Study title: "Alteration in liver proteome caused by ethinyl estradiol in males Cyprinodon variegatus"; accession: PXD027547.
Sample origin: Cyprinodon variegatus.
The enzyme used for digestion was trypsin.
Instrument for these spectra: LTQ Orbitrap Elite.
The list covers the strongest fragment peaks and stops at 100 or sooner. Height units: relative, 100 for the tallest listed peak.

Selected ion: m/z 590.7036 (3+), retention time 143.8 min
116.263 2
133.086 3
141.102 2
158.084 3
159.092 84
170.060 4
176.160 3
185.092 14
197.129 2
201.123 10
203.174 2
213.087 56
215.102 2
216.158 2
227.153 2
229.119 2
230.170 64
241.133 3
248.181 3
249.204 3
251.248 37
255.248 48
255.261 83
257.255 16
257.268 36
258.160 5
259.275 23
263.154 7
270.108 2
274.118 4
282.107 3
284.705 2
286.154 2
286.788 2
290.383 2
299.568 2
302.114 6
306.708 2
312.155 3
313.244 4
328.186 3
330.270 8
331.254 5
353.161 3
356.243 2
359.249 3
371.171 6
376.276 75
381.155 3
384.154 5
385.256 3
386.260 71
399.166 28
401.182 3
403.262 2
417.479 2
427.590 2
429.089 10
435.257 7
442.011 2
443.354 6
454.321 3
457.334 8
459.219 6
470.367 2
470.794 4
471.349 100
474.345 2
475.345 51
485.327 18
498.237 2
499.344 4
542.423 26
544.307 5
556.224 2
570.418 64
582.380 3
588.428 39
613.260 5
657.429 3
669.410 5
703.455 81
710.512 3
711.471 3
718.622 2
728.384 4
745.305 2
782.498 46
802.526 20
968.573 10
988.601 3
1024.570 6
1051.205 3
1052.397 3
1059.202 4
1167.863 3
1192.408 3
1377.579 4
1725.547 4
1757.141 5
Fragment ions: 376.276 = y1 +K(tmt), 475.345 = y2 +V, 588.428 = y3 +L, 703.455 = y4 +D, 802.526 = y5 +V, 988.601 = y6 +W, 471.349 = b2 +LK(tmt), 570.418 = b3 +V, 782.498 = b5 +PD, 968.573 = b6 +W, 359.249 = y1-NH3, 457.334 = y2-H2O, 454.321 = b2-NH3, 443.354 = a2, 542.423 = a3, 185.092 = int(PD-CO), 197.129 = int(VP), 201.123 = int(DL-CO), 213.087 = int(PD), 215.102 = int(VD), 229.119 = int(DL), 258.160 = int(WV-CO), 274.118 = int(DW-CO), 286.154 = int(WV), 302.114 = int(DW), 312.155 = int(VPD), 328.186 = int(VDL), 399.166 = int(PDW), 401.182 = int(DWV), 498.237 = int(VPDW), 613.260 = int(PDWVD), 669.410 = int(K(tmt)VPD), 159.092 = immonium W, 230.170 = whole tag
Peptide: LK(tmt)VPDWVDLVK(tmt)
Chance of being right: 0.99
Modified residues: a TMT 6/10/11-plex tag on K2 and a TMT 6/10/11-plex tag on K11; Molecular formula: C79[13C]8H142N16[15N]2O20; Monoisotopic mass: 1769.0857 Da; Error: +1.9 ppm; Cleavages seen: 8 of 10; Protein match: Small ribosomal subunit protein eS19 (A0A3Q2EAQ2); Protein positions: 28-38; Species: Cyprinodon variegatus; Observed mass: 1769.089 Da; Stretches of unproven order: L1-K2, P4-D5